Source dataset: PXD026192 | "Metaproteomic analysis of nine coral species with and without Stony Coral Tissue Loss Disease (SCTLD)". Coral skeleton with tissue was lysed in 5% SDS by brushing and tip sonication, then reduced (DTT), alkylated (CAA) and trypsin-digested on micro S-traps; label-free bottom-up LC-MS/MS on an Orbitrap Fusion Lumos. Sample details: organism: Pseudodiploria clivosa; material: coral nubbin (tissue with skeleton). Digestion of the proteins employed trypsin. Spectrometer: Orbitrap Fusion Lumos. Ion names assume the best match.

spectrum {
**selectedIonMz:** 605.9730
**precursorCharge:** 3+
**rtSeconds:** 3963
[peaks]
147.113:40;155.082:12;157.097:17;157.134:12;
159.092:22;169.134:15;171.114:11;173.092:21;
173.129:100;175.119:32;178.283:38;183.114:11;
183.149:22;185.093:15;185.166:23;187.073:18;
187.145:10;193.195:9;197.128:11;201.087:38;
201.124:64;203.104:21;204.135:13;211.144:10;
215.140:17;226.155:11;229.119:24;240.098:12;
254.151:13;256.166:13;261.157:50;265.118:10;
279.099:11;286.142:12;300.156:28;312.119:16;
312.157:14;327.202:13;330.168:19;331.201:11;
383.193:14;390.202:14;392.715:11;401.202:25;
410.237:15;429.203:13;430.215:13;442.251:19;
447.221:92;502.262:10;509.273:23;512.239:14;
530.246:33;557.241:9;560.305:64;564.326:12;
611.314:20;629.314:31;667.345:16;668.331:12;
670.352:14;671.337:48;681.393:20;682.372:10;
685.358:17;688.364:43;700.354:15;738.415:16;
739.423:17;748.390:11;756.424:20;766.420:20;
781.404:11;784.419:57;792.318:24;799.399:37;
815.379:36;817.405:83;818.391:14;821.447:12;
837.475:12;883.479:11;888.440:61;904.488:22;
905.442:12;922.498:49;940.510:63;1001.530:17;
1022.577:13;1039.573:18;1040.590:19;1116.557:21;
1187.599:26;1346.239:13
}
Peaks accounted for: 147.113 -> y1+, 204.135 -> y2+, 261.157 -> y3+, 390.202 -> y4+, 447.221 -> y5+, 560.305 -> y6+, 688.364 -> y7+, 1116.557 -> y11+, 1187.599 -> y12+, 201.124 -> b2+, 330.168 -> b3+, 401.202 -> b4+, 530.246 -> b5+, 629.314 -> b6+, 700.354 -> b7+, 670.352 -> y7-H2O+, 671.337 -> y7-NH3+, 799.399 -> y16-H2O++, 183.114 -> b2-H2O+, 312.157 -> b3-H2O+, 383.193 -> b4-H2O+, 512.239 -> b5-H2O+, 173.129 -> a2+, 300.156 -> int(AEV)
Matches:
  SLEAEVAELADQLGEGGK | 99%
Formula: C76H126N20O31 | Calculated mass: 1814.8898 Da | Intensity explained: 38% | Bonds covered: 13 of 17 | Order not shown by the fragments: S1-L2, E8-D11